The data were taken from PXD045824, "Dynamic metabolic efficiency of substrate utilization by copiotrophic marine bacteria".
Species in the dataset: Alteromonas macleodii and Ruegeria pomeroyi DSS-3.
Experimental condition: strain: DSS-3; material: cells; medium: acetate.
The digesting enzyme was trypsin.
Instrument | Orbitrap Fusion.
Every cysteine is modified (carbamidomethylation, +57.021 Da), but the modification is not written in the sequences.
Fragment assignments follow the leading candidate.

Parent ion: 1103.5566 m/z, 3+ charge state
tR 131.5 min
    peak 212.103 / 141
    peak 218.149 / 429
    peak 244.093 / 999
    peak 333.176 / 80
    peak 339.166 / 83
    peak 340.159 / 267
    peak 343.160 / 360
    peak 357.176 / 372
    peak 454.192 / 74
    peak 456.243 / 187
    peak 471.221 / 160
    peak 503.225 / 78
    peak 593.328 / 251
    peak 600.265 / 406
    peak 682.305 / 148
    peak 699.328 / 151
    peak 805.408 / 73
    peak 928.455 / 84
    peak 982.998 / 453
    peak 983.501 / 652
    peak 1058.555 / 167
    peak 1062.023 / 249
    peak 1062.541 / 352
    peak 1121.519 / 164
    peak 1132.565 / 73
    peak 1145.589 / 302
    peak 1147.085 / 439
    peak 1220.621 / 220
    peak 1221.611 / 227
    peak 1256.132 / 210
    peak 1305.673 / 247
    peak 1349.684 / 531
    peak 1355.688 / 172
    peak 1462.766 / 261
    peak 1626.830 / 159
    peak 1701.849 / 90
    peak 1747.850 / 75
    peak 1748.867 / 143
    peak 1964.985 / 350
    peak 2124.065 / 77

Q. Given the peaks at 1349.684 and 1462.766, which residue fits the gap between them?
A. The match is leucine or isoleucine (L/I): gap 113.082, residue mass 113.084.

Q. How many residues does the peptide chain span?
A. 30 amino acid residues.

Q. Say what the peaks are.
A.
  212.103 internal PN
  218.149 y2
  244.093 b2
  333.176 y3
  339.166 b3-H2O
  340.159 internal PNQ
  343.160 internal NEV
  357.176 b3
  454.192 b4-NH3
  456.243 internal LNEV
  471.221 b4
  503.225 internal PNQY
  593.328 y5
  600.265 b5
  682.305 b6-NH3
  699.328 b6
  805.408 y7
  982.998 y17++
  983.501 y17++ 13C
  1058.555 y9
  1062.023 y19++
  1145.589 y10
  1147.085 y21++
  1220.621 y22++
  1256.132 y23++
  1305.673 y24++
  1349.684 y12
  1462.766 y13
  1964.985 y17

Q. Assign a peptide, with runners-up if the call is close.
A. DQLNEVVAFGLGTPNQYIGFSPRPDFIDAK
Reliability: 0.99

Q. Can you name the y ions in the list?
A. y2, y3, y5, y7, y9, y10, y12, y13, y17, y19, y21, y22, y23 and y24.

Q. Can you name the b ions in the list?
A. b2, b3, b4, b5 and b6.

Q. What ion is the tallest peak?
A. m/z: 244.093 | Ion: b2 | Description: the first 2 residues (DQ), charge 1+

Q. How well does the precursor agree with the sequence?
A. From the calculated m/z, 1103.5577, an error of -1.0 ppm follows.